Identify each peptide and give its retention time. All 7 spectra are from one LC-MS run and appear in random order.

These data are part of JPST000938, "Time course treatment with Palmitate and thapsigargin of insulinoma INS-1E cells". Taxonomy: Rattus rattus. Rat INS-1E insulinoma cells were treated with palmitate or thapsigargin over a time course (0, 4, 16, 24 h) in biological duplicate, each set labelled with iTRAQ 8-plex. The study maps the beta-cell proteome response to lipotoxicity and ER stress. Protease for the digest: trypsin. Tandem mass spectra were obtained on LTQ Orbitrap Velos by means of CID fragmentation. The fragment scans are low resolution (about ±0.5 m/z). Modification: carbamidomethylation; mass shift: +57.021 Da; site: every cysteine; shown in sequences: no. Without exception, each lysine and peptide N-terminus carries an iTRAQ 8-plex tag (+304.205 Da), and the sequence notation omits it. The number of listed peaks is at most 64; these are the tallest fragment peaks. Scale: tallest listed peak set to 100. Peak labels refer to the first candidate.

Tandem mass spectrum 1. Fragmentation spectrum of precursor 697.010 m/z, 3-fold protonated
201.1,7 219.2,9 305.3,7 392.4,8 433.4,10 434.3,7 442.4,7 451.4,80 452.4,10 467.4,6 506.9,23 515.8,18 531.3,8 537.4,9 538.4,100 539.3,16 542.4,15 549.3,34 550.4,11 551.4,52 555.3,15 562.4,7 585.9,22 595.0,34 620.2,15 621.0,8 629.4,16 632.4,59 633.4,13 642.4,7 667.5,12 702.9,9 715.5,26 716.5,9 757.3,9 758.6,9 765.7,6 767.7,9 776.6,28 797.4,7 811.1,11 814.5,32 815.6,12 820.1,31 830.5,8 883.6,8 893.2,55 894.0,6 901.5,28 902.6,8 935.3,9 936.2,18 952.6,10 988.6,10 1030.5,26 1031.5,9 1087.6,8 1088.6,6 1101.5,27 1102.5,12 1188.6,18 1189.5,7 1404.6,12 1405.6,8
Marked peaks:
538.4 y2+
451.4 y1+
551.4 b8++
595.0 y8++ or b9++
814.5 y4+
820.1 b13++
901.5 y5+
776.6 b12++
1101.5 b8+
1030.5 b7+
715.5 y11-H2O++
506.9 b7-H2O++
585.9 b9-H2O++ or y8-H2O++
1188.6 b9+ or y8+
515.8 b7++
629.4 b10-H2O++ or y9-H2O++
539.3 y2+ isotope
555.3 b2+
542.4 b8-H2O++
815.6 y4+ isotope
1404.6 b11+
1102.5 b8+ isotope
452.4 y1+ isotope
988.6 y6+
433.4 y1-H2O+
757.3 b4+
1031.5 b7+ isotope
702.9 b11++
392.4 b1+
902.6 y5+ isotope
1405.6 b11+ isotope
642.4 b3+
Match: SYSDGSEASSEFSK
Match confidence: 0.99
tR = 43.3 min

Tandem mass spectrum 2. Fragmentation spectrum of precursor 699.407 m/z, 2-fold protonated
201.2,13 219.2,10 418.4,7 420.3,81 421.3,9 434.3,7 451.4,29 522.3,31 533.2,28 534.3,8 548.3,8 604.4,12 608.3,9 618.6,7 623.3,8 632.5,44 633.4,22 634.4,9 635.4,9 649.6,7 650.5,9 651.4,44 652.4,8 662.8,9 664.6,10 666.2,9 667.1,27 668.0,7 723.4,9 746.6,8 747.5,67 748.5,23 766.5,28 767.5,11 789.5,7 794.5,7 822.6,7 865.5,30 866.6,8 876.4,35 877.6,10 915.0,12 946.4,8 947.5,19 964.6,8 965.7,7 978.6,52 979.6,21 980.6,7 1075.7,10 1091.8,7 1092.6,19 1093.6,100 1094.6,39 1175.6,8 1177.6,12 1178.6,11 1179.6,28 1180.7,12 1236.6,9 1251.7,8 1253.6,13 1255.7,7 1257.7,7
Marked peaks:
420.3 b1+
747.5 b4+
978.6 y6+
651.4 y3+
632.5 b3+
876.4 b5+
522.3 y2+
865.5 y5+
451.4 y1+
766.5 y4+
533.2 b2+
979.6 y6+ isotope
947.5 b6+
604.4 a3+
767.5 y4+ isotope
421.3 b1+ isotope
866.6 y5+ isotope
652.4 y3+ isotope
534.3 b2+ isotope
434.3 y1-NH3+
Match: DLVDEAK
Match confidence: 0.99
tR = 39.9 min

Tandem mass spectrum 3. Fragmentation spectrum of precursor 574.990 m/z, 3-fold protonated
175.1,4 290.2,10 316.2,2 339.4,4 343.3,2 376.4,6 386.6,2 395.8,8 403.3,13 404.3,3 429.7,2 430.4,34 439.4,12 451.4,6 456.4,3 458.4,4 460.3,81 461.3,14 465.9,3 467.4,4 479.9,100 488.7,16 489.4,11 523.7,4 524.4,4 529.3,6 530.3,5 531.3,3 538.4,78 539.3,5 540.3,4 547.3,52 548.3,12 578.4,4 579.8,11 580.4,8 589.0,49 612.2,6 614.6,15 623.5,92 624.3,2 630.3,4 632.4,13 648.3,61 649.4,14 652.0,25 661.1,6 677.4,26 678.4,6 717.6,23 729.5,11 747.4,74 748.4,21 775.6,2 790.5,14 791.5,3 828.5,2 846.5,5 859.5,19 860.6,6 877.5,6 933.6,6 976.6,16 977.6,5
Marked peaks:
479.9 b7-H2O++
623.5 b10-H2O++
460.3 y4+
538.4 b8++
747.4 y7+
648.3 y6+
547.3 y5+
589.0 b9++
677.4 b4+
652.0 b11-H2O++
717.6 b12++
748.4 y7+ isotope
859.5 b6-H2O+
488.7 b7++
976.6 b7+
790.5 b5+
649.4 y6+ isotope
461.3 y4+ isotope
403.3 y3+
632.4 b10++
548.3 y5+ isotope
439.4 b6++
579.8 b9-H2O++
729.5 y7-H2O+
290.2 y2+
395.8 b5++
877.5 b6+
860.6 b6-H2O+ isotope
661.1 b11++
933.6 y9+
678.4 b4+ isotope
846.5 y8+
977.6 b7+ isotope
578.4 b3+
523.7 y10++
175.1 y1+
467.4 y9++
630.3 y6-H2O+
404.3 y3+ isotope
791.5 b5+ isotope
828.5 y8-H2O+
Match: DTGVISVVTSGLDR
Match confidence: 0.99
tR = 71.4 min

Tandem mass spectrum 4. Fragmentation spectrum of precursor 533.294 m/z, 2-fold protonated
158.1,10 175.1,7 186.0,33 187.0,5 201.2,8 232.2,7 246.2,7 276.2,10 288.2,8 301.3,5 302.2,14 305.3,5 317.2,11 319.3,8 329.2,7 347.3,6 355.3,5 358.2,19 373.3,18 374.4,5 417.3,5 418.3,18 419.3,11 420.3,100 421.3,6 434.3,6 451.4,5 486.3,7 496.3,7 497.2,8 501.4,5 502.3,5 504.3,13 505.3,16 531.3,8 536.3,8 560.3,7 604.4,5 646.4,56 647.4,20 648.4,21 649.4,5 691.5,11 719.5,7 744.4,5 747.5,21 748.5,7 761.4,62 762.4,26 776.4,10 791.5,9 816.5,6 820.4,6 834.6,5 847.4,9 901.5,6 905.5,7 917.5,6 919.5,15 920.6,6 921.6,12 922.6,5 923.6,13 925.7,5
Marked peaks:
420.3 b1+
646.4 y6+
648.4 b3+
747.5 b4+
647.4 y6+ isotope
418.3 y4+
302.2 y3-NH3+
158.1 y1-NH3+
531.3 y5+
319.3 y3+
748.5 b4+ isotope
232.2 y2+
175.1 y1+
421.3 b1+ isotope
816.5 b5-H2O+
649.4 b3+ isotope
834.6 b5+
Match: DDIVSGR
Match confidence: 0.99
tR = 16.3 min

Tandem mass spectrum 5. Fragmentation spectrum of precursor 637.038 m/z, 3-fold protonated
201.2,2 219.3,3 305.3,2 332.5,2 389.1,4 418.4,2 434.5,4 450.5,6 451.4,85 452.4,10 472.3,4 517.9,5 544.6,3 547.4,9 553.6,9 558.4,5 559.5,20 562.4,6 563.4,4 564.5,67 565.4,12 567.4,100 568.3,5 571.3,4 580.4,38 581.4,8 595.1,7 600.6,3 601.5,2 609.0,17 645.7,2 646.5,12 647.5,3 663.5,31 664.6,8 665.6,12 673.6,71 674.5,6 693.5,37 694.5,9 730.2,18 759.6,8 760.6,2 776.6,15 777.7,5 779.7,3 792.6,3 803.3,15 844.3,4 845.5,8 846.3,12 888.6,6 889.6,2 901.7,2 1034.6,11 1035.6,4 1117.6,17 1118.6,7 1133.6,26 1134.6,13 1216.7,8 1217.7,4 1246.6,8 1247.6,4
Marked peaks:
451.4 y1+
580.4 y2+
693.5 y3+
1133.6 y7-NH3+
559.5 b7++
730.2 b10++
609.0 b8++
1117.6 b7+
1134.6 y7-NH3+ isotope
646.5 b3+
665.6 b9++
452.4 y1+ isotope
547.4 b2+
694.5 y3+ isotope
759.6 b4+
1216.7 b8+
581.4 y2+ isotope
1118.6 b7+ isotope
888.6 b5+
562.4 y2-H2O+
1217.7 b8+ isotope
792.6 y4+
647.5 b3+ isotope
760.6 b4+ isotope
Match: EIVLENDVLEK
Match confidence: 0.99
tR = 67.2 min

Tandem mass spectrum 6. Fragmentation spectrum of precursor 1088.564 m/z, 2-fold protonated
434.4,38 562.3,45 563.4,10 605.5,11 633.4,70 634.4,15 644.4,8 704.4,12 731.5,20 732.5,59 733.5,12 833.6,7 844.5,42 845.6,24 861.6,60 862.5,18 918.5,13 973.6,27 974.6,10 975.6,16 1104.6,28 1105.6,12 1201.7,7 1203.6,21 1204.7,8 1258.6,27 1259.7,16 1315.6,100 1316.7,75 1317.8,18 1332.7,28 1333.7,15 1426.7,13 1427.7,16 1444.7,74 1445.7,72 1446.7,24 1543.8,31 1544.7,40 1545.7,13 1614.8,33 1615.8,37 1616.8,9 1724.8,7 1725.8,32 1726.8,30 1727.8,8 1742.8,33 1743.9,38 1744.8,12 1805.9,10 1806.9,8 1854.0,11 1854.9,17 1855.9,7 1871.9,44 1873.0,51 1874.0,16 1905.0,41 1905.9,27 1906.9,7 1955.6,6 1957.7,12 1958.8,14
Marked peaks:
1315.6 y12+
1316.7 y12+ isotope
1444.7 y13+
633.4 b3+
861.6 b5+
732.5 b4+
562.3 b2+
844.5 y7+
1905.0 b15+
1743.9 y16+ isotope
434.4 b1+
1615.8 y15+ isotope
1742.8 y16+
1614.8 y15+
1543.8 y14+
1332.7 b10+
1104.6 b8+
973.6 y8+
1905.9 b15+ isotope
1258.6 y11+
845.6 y7+ isotope
1203.6 b9+
731.5 y6+
862.5 b5+ isotope
1427.7 b11-H2O+ or y13-NH3+
1259.7 y11+ isotope
975.6 b7+
1333.7 b10+ isotope
634.4 b3+ isotope
918.5 b6+
1426.7 y13-H2O+
1105.6 b8+ isotope
733.5 b4+ isotope
704.4 a4+
605.5 a3+
1805.9 b14+
974.6 y8+ isotope
563.4 b2+ isotope
644.4 y5+
1204.7 b9+ isotope
1806.9 b14+ isotope
1201.7 y10+
833.6 a5+
1724.8 y16-H2O+
Match: EQAVEGGEVELSCLVPR
Match confidence: 0.99
tR = 73.6 min

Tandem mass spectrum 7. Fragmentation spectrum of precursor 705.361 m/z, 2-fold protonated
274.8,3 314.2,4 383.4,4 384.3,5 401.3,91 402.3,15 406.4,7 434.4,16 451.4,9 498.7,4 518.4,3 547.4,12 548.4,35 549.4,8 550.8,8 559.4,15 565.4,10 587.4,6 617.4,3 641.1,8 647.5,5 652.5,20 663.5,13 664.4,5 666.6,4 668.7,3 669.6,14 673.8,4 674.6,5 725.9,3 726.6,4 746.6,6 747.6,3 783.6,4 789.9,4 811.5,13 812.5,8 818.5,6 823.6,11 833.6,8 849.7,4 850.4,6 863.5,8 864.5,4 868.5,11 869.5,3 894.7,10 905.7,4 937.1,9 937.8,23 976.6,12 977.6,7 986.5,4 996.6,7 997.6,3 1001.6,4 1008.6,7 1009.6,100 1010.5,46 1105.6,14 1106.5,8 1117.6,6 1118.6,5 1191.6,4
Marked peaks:
1009.6 b6+
401.3 y3+
1010.5 b6+ isotope
434.4 b1+
402.3 y3+ isotope
547.4 b2+
976.6 y8+
823.6 b4+
894.7 b5+
863.5 y7+
406.4 a1+
977.6 y8+ isotope
587.4 y5+
384.3 y3-NH3+
383.4 y3-H2O+
666.6 a3+
864.5 y7+ isotope
Match: ELFEADPER
Match confidence: 0.98
tR = 53.5 min